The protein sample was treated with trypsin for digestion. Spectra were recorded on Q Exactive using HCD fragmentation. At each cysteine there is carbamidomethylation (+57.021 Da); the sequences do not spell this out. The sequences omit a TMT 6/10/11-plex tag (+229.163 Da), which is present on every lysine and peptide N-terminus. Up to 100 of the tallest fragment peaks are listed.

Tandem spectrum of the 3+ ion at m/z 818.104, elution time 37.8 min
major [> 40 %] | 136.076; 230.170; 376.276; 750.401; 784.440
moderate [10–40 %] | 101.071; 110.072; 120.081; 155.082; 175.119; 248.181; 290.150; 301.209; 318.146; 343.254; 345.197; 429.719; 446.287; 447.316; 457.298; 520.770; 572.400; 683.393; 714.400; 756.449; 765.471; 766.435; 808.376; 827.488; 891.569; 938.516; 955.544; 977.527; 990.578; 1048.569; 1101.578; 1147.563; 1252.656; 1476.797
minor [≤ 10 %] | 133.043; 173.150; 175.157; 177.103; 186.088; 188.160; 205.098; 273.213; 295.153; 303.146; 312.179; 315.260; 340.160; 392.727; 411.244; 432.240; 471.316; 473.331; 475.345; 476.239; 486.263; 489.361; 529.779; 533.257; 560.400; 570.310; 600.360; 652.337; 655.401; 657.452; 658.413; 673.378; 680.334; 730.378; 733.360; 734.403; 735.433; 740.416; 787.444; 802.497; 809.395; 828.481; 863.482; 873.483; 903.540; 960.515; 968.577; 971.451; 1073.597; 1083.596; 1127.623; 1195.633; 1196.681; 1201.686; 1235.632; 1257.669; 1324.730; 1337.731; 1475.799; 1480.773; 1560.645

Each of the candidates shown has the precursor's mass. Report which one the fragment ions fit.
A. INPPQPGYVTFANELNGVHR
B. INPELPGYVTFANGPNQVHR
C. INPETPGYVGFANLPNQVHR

Option C.

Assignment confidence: 99%
Peak assignments: 101.071 [Imm-Q] | 110.072 [Imm-H] | 120.081 [Imm-F] | 136.076 [Imm-Y] | 155.082 [internal PG] | 175.119 [y1] | 177.103 [internal GF-CO] | 186.088 [internal AN] | 205.098 [internal GF] | 230.170 [cleaved tag] | 295.153 [y2-NH3] | 312.179 [y2] | 315.260 [a1] | 318.146 [internal PGY] | 340.160 [internal PNQ] | 343.254 [b1] | 411.244 [y3] | 457.298 [b2] | 655.401 [a4] | 683.393 [b4] | 750.401 [y6] | 756.449 [a5] | 766.435 [b5-H2O] | 784.440 [b5] | 863.482 [y7] | 938.516 [b7] | 977.527 [y8] | 1048.569 [y9] | 1101.578 [b8] | 1195.633 [y10] | 1235.632 [y11-NH3] | 1252.656 [y11] | 1257.669 [b10]